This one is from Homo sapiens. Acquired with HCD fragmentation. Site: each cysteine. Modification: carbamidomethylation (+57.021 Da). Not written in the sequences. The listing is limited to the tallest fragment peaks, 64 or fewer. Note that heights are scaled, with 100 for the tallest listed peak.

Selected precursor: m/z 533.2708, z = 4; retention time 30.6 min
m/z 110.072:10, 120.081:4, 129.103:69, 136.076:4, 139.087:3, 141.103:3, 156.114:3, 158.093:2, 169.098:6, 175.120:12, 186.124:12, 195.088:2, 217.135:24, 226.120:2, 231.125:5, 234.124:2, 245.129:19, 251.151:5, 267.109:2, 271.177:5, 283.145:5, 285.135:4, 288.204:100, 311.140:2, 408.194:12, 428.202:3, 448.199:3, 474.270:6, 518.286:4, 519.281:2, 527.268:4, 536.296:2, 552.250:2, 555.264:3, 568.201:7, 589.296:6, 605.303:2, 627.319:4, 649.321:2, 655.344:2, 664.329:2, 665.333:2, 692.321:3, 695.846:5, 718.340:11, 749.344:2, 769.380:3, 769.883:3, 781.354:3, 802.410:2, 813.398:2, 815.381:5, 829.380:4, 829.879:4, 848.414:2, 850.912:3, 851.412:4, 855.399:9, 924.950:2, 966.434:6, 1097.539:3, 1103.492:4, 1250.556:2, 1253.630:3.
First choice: GKPFYFHGVNKHEDADIR
Posterior probability: 0.99
Error: +4.6 ppm; Explained intensity: 65%; Bond coverage: 12 of 17; Measured neutral mass: 2129.054 Da; Order taken from the database: G1-K2, P3-F4, G8-V9, N10-K11, A15-D16
Identified fragments: 288.20 (y2); 217.14 (PF-CO internal); 245.13 (PF internal); 186.12 (b2); 175.12 (y1); 408.19 (PFY internal); 718.34 (y6); 110.07 (immonium H); 855.40 (y7); 169.10 (b2-NH3); 589.30 (y5); 474.27 (y4); 283.15 (FY-CO internal); 695.85 (y12²⁺); 271.18 (y2-NH3); 851.41 (y14²⁺ 13C); 120.08 (immonium F); 136.08 (immonium Y); 285.14 (FH internal); 627.32 (y11²⁺); 428.20 (y7²⁺); 850.91 (y14²⁺); 769.88 (y13²⁺ 13C); 692.32 (PFYFH internal); 1253.63 (y11); 555.26 (PFYF internal); 769.38 (y13²⁺); 1097.54 (y9); 448.20 (YFH internal); 311.14 (FY internal); 195.09 (HG internal); 267.11 (HE internal); 749.34 (PFYFHG internal); 158.09 (y1-NH3)